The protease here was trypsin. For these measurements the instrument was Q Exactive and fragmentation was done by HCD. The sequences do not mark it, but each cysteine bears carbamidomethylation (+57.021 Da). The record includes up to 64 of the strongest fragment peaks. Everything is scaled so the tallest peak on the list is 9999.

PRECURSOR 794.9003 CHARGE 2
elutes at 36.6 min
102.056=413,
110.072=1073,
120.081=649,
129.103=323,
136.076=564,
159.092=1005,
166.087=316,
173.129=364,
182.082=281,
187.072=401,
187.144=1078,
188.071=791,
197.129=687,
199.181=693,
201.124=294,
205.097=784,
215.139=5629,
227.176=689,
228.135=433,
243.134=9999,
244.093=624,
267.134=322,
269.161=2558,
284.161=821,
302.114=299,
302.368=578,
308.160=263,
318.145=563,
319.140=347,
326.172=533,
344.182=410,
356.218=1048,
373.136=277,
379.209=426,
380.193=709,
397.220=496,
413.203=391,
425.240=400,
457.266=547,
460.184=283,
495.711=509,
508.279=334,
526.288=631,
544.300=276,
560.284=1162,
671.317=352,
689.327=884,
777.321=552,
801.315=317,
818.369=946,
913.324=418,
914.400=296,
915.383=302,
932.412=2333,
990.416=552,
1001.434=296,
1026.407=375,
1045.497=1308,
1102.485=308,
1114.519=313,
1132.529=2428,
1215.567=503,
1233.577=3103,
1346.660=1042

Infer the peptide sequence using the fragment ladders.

The precursor ion at m/z 794.9003 carries charge 2+, so its neutral mass is 1587.786 Da.

y ladder from the C-terminus, baseline water + proton = 19.018:
y2 269.161: +250.143 = tentatively H + L/I, order unknown
y3 397.220: +128.059 = Q
y4 560.284: +163.064 = Y
y5 689.327: +129.043 = E
y6 818.369: +129.042 = E
y7 932.412: +114.043 = N
y8 1045.497: +113.085 = L/I
y9 1132.529: +87.032 = S
y10 1233.577: +101.048 = T
y11 1346.660: +113.083 = L/I
What remains between the final y ion and the whole peptide (MH+)? 242.13 = tentatively E + L/I, or K + N, order unknown

Series: b; read from: N-terminus; start: a proton (1.007):
b2 243.134: +242.127 = tentatively E + L/I, or K + N, order unknown
b3 356.218: +113.084 = L/I
b4 457.266: +101.048 = T
b5 544.300: +87.034 = S

These singly charged ions give only part of the sequence: [242.127]LTSLNEEYQ[250.143]. Read L as L or I.

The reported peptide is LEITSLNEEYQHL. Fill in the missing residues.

- LE: calculated 242.127, observed 242.127
- HL: calculated 250.143, observed 250.143
Peptide mass: 1587.778 Da (calculated).

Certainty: 99%
Peaks accounted for:
102.056,immonium E
110.072,immonium H
136.076,immonium Y
173.129,internal SL-CO
201.124,internal SL
215.139,a2
228.135,internal LN
243.134,b2
244.093,internal NE
269.161,y2
326.172,internal EIT-H2O
344.182,internal EIT
356.218,b3
373.136,internal NEE
379.209,y3-H2O
380.193,y3-NH3
397.220,y3
457.266,b4
526.288,b5-H2O
544.300,b5
560.284,y4
671.317,y5-H2O
689.327,y5
818.369,y6
914.400,y7-H2O
915.383,y7-NH3
932.412,y7
1045.497,y8
1114.519,y9-H2O
1132.529,y9
1215.567,y10-H2O
1233.577,y10
1346.660,y11